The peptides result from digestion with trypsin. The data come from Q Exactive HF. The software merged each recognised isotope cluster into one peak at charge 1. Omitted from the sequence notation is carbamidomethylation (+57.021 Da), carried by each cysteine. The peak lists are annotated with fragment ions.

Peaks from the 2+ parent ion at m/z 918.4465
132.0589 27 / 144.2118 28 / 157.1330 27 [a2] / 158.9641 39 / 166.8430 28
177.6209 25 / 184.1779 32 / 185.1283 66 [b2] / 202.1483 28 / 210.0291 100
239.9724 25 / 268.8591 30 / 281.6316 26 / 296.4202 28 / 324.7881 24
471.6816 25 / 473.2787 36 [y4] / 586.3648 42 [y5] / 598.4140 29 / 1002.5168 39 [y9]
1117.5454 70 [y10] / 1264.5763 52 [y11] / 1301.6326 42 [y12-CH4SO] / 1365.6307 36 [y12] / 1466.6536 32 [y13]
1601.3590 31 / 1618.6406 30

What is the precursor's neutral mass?
With 1.00728 as the proton mass, (m/z − 1.00728) × 2 = 1834.878 Da.

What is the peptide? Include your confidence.
ALANTTM(ox)DSDDVINALR - 99%

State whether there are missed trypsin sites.
No, none.

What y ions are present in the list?
y4, y5, y9, y10, y11, y12 and y13.